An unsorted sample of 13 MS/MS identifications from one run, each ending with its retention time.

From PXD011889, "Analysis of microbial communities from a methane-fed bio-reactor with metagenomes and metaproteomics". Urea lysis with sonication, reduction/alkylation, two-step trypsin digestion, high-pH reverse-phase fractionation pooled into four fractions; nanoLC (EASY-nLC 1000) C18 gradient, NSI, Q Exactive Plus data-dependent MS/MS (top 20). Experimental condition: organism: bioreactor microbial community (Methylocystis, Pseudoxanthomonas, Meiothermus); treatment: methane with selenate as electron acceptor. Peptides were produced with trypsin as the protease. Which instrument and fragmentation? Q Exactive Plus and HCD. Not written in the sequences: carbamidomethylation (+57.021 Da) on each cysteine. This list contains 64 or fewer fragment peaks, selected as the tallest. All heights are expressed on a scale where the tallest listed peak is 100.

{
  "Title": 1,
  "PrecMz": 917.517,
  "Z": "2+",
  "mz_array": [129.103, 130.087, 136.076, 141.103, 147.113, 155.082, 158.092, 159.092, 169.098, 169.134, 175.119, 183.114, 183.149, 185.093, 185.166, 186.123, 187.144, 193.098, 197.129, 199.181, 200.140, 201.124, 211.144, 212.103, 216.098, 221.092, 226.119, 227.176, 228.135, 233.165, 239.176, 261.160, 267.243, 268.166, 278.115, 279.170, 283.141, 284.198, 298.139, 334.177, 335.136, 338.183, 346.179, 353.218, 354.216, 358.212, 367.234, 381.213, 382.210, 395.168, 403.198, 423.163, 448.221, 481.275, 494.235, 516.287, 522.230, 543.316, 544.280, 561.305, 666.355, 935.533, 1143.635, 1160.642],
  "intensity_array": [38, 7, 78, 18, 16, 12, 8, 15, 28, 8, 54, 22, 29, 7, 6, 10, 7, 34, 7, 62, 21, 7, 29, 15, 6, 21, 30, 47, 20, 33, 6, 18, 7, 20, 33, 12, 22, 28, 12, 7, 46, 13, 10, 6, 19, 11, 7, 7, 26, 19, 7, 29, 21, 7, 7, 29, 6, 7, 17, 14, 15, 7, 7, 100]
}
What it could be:
#1 ILGYNLPQGVISQLYR, confident, 99%
Explained peaks: imm(Y) = 136.076; y1-NH3 = 158.092; y1 = 175.119; a2 = 199.181; b2 = 227.176; int(PQG) = 283.141; b3 = 284.198; int(LGY) = 334.177; int(GYN) = 335.136; y2 = 338.183; int(PQGV) = 382.210; int(LGYN) = 448.221; b5-NH3 = 544.280; b5 = 561.305; y5 = 666.355; y8 = 935.533; y10 = 1160.642
Eluted at 51.6 min

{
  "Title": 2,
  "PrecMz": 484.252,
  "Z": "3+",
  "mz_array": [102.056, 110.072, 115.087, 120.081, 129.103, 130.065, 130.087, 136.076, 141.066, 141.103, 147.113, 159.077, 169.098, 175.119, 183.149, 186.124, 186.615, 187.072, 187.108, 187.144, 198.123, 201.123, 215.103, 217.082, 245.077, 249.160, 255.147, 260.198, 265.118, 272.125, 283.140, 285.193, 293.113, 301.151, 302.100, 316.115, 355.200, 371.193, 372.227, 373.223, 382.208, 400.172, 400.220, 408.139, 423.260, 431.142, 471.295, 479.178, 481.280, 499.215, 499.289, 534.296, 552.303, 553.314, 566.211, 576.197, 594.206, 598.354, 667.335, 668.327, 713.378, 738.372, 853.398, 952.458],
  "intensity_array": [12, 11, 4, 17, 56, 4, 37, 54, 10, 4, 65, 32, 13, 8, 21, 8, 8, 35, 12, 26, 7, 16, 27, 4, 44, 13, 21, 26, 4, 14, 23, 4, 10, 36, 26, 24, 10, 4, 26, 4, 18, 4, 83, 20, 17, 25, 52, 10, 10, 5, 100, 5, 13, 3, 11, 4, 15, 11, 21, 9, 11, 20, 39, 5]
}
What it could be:
#1 KGDVVVDADEYIK, confident, 99%
Explained peaks: imm(E) = 102.056; y1-H2O = 129.103; y1-NH3 = 130.087; imm(Y) = 136.076; y1 = 147.113; int(DA-CO) = 159.077; b2-NH3 = 169.098; b2 = 186.124; int(DA) = 187.072; int(DV-CO) = 187.108; int(DV) = 215.103; int(DE-CO) = 217.082; int(DE) = 245.077; y2 = 260.198; int(EY-CO) = 265.118; int(GDV) = 272.125; b3-H2O = 283.140; int(EY) = 293.113; b3 = 301.151; int(DAD) = 302.100; int(ADE) = 316.115; int(GDVV) = 371.193; a4 = 372.227; b4-H2O = 382.208; b4 = 400.220; int(DEY) = 408.139; y3 = 423.260; int(DADE) = 431.142; a5 = 471.295; int(ADEY) = 479.178; b5-H2O = 481.280; b5 = 499.289; y4-H2O = 534.296; y4 = 552.303; b6 = 598.354; y5 = 667.335; b7 = 713.378; y6 = 738.372; y7 = 853.398; y8 = 952.458
Eluted at 28.1 min

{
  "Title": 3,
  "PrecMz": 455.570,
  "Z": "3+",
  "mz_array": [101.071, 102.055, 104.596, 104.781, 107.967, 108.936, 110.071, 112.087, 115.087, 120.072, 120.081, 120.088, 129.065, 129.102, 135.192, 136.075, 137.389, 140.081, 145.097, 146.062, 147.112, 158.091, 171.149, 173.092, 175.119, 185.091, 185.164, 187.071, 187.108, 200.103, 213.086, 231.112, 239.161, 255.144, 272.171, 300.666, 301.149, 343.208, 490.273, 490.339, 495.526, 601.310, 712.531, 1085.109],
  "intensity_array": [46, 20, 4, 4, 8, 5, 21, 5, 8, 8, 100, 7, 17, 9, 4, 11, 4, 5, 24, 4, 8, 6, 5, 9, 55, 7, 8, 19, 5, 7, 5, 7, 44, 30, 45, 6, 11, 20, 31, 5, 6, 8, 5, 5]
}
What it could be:
#1 TAQFIGEQFAPR, confident, 99%
Explained peaks: imm(Q) = 101.071; imm(E) = 102.055; imm(R-NH3) = 112.087; imm(F) = 120.081; a2 = 145.097; y1-NH3 = 158.091; b2 = 173.092; y1 = 175.119; int(GE) = 187.071; int(AQ) = 200.103; y2-NH3 = 255.144; y2 = 272.171; b3 = 301.149; y3 = 343.208; y4 = 490.273
Eluted at 35.8 min

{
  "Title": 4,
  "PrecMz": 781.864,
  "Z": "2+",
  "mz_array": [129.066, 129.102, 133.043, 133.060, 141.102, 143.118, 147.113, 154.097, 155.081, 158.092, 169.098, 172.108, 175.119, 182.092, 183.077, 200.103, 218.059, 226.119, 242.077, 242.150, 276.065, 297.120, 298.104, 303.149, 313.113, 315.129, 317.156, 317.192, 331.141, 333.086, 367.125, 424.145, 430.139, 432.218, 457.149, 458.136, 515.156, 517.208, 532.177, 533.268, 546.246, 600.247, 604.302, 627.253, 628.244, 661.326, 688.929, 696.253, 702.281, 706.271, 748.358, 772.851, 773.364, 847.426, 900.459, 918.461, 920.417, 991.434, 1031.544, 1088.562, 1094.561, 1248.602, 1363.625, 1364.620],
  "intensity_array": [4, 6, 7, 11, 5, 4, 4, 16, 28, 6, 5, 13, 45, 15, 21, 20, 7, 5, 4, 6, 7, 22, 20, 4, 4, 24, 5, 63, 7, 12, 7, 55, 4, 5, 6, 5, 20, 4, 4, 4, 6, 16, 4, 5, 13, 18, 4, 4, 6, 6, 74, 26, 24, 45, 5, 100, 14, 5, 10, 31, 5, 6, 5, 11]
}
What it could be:
#1 QADCGIAVSGATDAAR, confident, 99%
Explained peaks: int(GA) = 129.066; imm(C(cam)) = 133.043; y1-NH3 = 158.092; a2 = 172.108; y1 = 175.119; b2-H2O = 182.092; b2-NH3 = 183.077; b2 = 200.103; int(CG) = 218.059; int(GIA) = 242.150; int(DC) = 276.065; b3-H2O = 297.120; b3-NH3 = 298.104; b3 = 315.129; y3 = 317.192; int(CGI) = 331.141; int(DCG) = 333.086; y4 = 432.218; b4-H2O = 457.149; b4-NH3 = 458.136; b5-NH3 = 515.156; b5 = 532.177; y5 = 533.268; y6 = 604.302; b6-H2O = 627.253; b6-NH3 = 628.244; y7 = 661.326; y8 = 748.358; precursor-H2O 2+ = 772.851; y9 = 847.426; y10-H2O = 900.459; y10 = 918.461; y11 = 1031.544; y12 = 1088.562; y13 = 1248.602; y14 = 1363.625
Eluted at 20.3 min

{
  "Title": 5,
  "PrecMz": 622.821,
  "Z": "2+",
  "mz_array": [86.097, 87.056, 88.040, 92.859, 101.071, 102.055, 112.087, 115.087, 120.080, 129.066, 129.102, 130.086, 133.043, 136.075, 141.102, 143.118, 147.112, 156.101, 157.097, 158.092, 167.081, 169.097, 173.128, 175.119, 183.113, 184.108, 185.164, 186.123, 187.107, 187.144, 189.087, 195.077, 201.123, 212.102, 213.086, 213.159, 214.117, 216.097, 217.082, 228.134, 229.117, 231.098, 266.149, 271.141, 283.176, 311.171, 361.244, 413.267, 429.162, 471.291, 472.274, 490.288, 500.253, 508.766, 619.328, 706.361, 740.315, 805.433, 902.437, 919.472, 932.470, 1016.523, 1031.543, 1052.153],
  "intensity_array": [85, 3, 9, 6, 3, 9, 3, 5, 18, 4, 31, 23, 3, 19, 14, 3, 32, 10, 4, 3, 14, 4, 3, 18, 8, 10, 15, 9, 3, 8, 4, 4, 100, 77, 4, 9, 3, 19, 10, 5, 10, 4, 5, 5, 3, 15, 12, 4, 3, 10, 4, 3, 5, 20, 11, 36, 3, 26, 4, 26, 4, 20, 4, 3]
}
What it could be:
#1 DIPNVSEETLK, confident, 99%
Explained peaks: imm(L/I) = 86.097; imm(N) = 87.056; a1 = 88.040; imm(E) = 102.055; y1-H2O = 129.102; y1-NH3 = 130.086; y1 = 147.112; int(VS-H2O) = 169.097; int(PN-CO) = 184.108; int(NV-CO) = 186.123; int(VS) = 187.107; int(SE-CO) = 189.087; a2 = 201.123; int(PN) = 212.102; int(ET-H2O) = 213.086; int(NV) = 214.117; int(SE) = 217.082; b2 = 229.117; int(ET) = 231.098; int(PNV) = 311.171; y3 = 361.244; y4-H2O = 472.274; y4 = 490.288; y9-NH3 2+ = 500.253; y9 2+ = 508.766; y5 = 619.328; y6 = 706.361; y7 = 805.433; y8-NH3 = 902.437; y8 = 919.472; y9 = 1016.523
Eluted at 28.8 min

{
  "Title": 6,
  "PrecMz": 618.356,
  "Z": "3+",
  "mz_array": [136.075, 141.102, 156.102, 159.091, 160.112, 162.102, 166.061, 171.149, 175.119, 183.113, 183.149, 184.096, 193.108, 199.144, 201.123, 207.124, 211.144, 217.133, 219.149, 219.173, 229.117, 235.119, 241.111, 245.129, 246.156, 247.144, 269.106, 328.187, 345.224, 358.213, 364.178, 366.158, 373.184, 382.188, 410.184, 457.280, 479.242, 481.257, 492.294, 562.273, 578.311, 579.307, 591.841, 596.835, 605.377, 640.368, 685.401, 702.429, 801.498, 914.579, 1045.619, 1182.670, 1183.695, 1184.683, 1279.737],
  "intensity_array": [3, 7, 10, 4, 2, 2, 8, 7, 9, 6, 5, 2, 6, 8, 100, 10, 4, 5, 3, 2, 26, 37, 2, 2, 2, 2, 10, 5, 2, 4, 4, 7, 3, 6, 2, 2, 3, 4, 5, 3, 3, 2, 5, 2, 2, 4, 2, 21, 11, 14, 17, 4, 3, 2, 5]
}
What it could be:
#1 DIVVFPHMIVPLFVAR, confident, 99%
Explained peaks: int(VV-CO) = 171.149; y1 = 175.119; int(PL-CO) = 183.149; int(VV) = 199.144; a2 = 201.123; int(PH-CO) = 207.124; int(PL) = 211.144; int(FP-CO) = 217.133; int(VF-CO) = 219.149; b2 = 229.117; int(PH) = 235.119; int(HM-CO) = 241.111; int(FP) = 245.129; y2 = 246.156; int(VF) = 247.144; int(HM) = 269.106; b3 = 328.187; y3 = 345.224; int(PLF) = 358.213; int(PHM) = 366.158; int(FPH) = 382.188; int(VPLF) = 457.280; int(PHMI) = 479.242; int(VFPH) = 481.257; y4 = 492.294; int(PHMIV) = 578.311; y10 2+ = 591.841; y5 = 605.377; y11 2+ = 640.368; y6-NH3 = 685.401; y6 = 702.429; y7 = 801.498; y8 = 914.579; y9 = 1045.619; y10 = 1182.670; y11 = 1279.737
Eluted at 55.4 min

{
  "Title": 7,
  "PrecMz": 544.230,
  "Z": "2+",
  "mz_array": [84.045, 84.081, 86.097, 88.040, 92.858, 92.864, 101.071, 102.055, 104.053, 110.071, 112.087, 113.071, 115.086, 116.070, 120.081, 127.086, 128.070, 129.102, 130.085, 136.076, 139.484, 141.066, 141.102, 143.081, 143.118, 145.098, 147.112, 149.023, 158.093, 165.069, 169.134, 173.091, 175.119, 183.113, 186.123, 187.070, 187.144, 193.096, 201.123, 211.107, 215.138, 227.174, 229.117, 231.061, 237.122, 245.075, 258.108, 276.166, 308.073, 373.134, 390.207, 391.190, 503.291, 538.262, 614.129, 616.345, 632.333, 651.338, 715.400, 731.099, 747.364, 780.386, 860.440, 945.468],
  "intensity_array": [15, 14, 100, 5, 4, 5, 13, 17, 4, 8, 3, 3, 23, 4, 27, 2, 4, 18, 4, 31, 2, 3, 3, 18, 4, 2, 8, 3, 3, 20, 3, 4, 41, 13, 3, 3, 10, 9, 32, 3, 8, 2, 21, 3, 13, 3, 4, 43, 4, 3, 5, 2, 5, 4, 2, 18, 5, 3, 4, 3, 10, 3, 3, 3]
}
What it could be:
#1 M(+15.99)CELFDTR, confident, 99%
Explained peaks: imm(E-H2O) = 84.045; imm(L/I) = 86.097; imm(D) = 88.040; imm(E) = 102.055; imm(M) = 104.053; imm(R-NH3) = 112.087; imm(F) = 120.081; y1-NH3 = 158.093; y1 = 175.119; y2 = 276.166; b2 = 308.073; y3 = 391.190; y4 = 538.262; y5 = 651.338; y6 = 780.386
Eluted at 26.1 min

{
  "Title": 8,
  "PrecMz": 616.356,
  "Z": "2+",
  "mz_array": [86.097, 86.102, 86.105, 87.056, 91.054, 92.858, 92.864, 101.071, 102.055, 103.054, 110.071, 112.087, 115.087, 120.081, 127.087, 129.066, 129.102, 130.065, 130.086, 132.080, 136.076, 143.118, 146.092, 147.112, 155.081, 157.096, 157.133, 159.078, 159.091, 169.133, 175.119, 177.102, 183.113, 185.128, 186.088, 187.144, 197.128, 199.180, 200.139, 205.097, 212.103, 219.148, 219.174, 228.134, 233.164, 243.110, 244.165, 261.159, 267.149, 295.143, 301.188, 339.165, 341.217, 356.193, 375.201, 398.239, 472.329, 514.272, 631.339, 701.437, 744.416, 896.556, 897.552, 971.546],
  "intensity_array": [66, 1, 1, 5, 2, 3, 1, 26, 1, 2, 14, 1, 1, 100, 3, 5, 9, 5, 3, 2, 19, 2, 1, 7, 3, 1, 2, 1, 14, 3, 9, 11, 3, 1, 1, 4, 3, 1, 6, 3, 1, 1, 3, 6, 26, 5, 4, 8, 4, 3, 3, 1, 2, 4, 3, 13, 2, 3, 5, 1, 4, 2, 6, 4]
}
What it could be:
#1 FLNLLNQLEK, confident, 98%
Explained peaks: imm(L/I) = 86.097; imm(N) = 87.056; imm(Q) = 101.071; imm(E) = 102.055; imm(F) = 120.081; y1-H2O = 129.102; y1-NH3 = 130.086; y1 = 147.112; int(LN-CO) = 200.139; int(LN) = 228.134; a2 = 233.164; int(NQ) = 243.110; b2 = 261.159; int(LNL) = 341.217; int(LNQ) = 356.193; b3 = 375.201; y5 = 631.339; y6 = 744.416; y8 = 971.546
Eluted at 48.3 min

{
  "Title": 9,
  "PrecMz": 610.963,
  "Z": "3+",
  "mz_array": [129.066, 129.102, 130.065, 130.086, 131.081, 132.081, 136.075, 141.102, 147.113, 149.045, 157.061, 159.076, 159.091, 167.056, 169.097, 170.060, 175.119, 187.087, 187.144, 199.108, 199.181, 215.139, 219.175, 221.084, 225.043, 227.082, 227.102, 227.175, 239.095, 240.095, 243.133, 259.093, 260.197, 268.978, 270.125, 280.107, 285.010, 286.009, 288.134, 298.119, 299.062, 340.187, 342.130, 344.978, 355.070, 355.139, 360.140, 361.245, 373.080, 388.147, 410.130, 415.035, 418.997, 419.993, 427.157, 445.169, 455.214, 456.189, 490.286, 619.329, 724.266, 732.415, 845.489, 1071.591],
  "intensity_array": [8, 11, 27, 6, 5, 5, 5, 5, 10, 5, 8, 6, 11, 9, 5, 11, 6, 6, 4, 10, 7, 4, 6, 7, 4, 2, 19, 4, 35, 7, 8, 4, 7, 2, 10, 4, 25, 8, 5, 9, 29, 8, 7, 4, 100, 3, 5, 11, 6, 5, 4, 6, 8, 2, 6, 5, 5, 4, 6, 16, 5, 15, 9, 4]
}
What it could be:
#1 EWGTGNDPELIEETLK, confident, 99%
Explained peaks: y1-H2O = 129.102; y1-NH3 = 130.086; y1 = 147.113; imm(W) = 159.091; y2 = 260.197; a2 = 288.134; b2-H2O = 298.119; b3-H2O = 355.139; y3 = 361.245; b4-H2O = 456.189; y4 = 490.286; y5 = 619.329; y6 = 732.415; y9 = 1071.591
Eluted at 44.1 min

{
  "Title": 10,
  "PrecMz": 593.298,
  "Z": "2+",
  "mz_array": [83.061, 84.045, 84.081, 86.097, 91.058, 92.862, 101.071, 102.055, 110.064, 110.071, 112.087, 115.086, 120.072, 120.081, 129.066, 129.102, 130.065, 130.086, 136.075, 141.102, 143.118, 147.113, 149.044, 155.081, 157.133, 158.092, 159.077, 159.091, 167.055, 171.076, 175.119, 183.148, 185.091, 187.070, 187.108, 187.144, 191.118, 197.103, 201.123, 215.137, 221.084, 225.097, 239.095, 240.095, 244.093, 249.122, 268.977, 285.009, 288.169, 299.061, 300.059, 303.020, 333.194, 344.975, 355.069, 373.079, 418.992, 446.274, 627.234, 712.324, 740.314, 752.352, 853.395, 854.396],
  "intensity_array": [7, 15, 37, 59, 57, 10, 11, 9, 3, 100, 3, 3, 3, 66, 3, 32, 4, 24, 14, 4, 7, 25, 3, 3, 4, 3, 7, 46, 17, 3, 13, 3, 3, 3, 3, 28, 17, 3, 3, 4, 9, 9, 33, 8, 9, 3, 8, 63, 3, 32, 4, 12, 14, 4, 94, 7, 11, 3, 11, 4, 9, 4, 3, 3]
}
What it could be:
#1 HSDTGELLWK, fairly confident, 95%
Explained peaks: imm(E-H2O) = 84.045; imm(K-NH3) = 84.081; imm(L/I) = 86.097; imm(E) = 102.055; imm(H) = 110.071; y1-H2O = 129.102; y1-NH3 = 130.086; y1 = 147.113; imm(W) = 159.091; a2 = 197.103; b2 = 225.097; y2 = 333.194; y3 = 446.274; b6 = 627.234; a7 = 712.324; b7 = 740.314; b8 = 853.395; b8 iso1 = 854.396
Eluted at 27.4 min

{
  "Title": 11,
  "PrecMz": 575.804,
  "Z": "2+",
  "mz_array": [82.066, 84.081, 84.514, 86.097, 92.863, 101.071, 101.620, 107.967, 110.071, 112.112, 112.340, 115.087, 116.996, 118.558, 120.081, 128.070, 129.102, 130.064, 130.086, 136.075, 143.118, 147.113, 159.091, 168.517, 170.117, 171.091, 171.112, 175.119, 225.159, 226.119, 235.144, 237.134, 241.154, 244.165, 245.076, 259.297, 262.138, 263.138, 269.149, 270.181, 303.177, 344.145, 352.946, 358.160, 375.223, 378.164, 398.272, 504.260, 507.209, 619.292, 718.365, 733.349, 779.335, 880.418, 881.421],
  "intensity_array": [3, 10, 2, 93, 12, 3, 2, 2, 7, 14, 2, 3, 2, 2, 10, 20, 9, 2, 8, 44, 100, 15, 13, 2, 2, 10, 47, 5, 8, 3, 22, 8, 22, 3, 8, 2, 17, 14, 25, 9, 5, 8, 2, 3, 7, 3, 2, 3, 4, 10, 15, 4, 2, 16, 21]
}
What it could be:
#1 GIVYVDEIDK, confident, 99%
Explained peaks: imm(K-NH3) = 84.081; imm(L/I) = 86.097; y1-H2O = 129.102; y1-NH3 = 130.086; imm(Y) = 136.075; a2 = 143.118; y1 = 147.113; b2 = 171.112; int(VY-CO) = 235.144; int(DE) = 245.076; y2 = 262.138; int(VY) = 263.138; b3 = 270.181; int(VDE) = 344.145; int(DEI) = 358.160; y3 = 375.223; int(YVD) = 378.164; y4 = 504.260; int(YVDE) = 507.209; y5 = 619.292; y6 = 718.365; y7 = 881.421
Eluted at 32.0 min

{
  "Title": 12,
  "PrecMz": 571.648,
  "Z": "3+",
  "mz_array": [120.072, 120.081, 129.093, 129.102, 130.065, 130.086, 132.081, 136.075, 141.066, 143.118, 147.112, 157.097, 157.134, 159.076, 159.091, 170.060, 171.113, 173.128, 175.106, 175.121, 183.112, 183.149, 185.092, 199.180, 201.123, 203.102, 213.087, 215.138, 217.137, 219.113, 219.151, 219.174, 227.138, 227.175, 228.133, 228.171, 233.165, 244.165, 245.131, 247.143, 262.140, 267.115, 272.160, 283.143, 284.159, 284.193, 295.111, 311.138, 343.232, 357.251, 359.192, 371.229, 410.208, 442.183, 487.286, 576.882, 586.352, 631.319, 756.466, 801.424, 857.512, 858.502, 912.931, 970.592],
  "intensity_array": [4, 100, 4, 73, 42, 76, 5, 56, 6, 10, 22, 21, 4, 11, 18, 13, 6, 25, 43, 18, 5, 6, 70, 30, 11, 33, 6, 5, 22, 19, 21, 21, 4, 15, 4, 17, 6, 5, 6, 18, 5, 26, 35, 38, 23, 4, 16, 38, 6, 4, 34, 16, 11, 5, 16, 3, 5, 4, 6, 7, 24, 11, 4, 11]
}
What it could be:
#1 TTVFYMITGLVKPDK, confident, 99%
Explained peaks: imm(F) = 120.081; y1-H2O = 129.102; y1-NH3 = 130.086; imm(Y) = 136.075; int(TG-H2O) = 141.066; int(GL-CO) = 143.118; y1 = 147.112; int(TG) = 159.076; int(GL) = 171.113; int(TV-CO) = 173.128; a2 = 175.106; int(TV-H2O) = 183.112; b2-H2O = 185.092; int(TV) = 201.123; b2 = 203.102; int(PD) = 213.087; int(IT) = 215.138; int(MI-CO) = 217.137; int(VK) = 228.171; int(MI) = 245.131; int(VF) = 247.143; y2 = 262.140; int(YM-CO) = 267.115; int(ITG) = 272.160; int(FY-CO) = 283.143; b3-H2O = 284.159; int(YM) = 295.111; int(FY) = 311.138; y3 = 359.192; int(TGLV) = 371.229; int(VFY) = 410.208; y4 = 487.286; y5 = 586.352; y7 = 756.466; y8 = 857.512; y9 = 970.592
Eluted at 50.3 min

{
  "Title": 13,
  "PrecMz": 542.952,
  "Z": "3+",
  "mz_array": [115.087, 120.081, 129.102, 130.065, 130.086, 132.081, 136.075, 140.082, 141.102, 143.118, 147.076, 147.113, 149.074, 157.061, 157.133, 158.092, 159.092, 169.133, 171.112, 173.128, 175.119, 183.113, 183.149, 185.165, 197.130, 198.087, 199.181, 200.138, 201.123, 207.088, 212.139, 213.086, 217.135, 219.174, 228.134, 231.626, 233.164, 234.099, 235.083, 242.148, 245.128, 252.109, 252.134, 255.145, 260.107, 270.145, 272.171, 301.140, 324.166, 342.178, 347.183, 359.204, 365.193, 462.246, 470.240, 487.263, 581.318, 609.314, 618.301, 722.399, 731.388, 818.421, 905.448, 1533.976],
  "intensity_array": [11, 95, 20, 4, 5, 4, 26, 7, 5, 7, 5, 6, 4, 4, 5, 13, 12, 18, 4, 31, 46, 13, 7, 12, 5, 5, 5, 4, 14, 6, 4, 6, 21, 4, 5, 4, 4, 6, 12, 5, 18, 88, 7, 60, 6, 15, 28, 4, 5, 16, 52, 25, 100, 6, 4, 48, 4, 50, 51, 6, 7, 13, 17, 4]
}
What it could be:
#1 HNIPFLSSLMQSPR, confident, 99%
Explained peaks: imm(F) = 120.081; y1-NH3 = 158.092; int(LS-CO) = 173.128; y1 = 175.119; int(LS-H2O) = 183.113; int(NI-CO) = 200.138; int(LS) = 201.123; int(PF-CO) = 217.135; int(NI) = 228.134; b4 2+ = 231.626; b2-H2O = 234.099; b2-NH3 = 235.083; int(PF) = 245.128; b2 = 252.109; y2-NH3 = 255.145; int(MQ) = 260.107; y2 = 272.171; y5-NH3 2+ = 301.140; y3-NH3 = 342.178; b3-H2O = 347.183; y3 = 359.204; b3 = 365.193; b4 = 462.246; y4-NH3 = 470.240; y4 = 487.263; a5 = 581.318; b5 = 609.314; y5 = 618.301; b6 = 722.399; y6 = 731.388; y7 = 818.421; y8 = 905.448
Eluted at 46.3 min